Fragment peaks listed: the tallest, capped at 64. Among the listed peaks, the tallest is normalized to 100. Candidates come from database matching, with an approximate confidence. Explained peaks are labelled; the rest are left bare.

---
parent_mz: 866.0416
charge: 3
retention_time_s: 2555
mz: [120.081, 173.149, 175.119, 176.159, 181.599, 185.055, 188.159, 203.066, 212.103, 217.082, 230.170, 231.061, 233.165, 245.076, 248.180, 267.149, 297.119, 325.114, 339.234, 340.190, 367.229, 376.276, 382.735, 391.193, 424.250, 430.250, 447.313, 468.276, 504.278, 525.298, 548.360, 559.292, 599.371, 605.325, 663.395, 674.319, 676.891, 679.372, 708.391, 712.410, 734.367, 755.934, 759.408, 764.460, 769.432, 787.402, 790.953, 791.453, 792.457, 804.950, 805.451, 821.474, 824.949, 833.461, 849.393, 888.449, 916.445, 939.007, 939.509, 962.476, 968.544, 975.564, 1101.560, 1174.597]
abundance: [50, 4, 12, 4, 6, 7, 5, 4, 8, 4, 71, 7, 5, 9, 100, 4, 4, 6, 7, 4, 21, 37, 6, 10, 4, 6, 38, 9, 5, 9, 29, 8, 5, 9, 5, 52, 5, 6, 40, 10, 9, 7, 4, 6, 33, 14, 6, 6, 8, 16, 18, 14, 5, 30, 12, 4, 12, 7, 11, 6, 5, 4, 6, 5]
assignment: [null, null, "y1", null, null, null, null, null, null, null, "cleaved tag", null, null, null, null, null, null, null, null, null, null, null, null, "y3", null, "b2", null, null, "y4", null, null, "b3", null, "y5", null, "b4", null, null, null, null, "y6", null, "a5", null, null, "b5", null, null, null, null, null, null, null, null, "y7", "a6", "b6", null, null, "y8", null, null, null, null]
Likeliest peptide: (tmt)-AEEDLEEDDDDELDETLSER
Certainty: secure, 99%
Next best: n/a
Chemical formula: C101[13C]4H163N24[15N]O51
Calculated monoisotopic mass: 2595.1034 Da
Error: -0.2 ppm
Share of listed intensity explained: 27%
Bonds covered: 12 of 19
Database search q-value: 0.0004
Source protein: Mitochondrial import receptor subunit TOM22 homolog (Tomm22, Q75Q41)
Protein positions: 28-47
Precursor neutral mass: 2595.103 Da
Residues whose order the peaks leave open: A1-E2, E7-E12, S18-E19

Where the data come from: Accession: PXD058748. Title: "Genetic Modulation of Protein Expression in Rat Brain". The sample material stems from Rattus norvegicus. Sample conditions: material: whole brain. The digestion used trypsin. The instrument was Orbitrap Fusion, and the fragmentation method was HCD.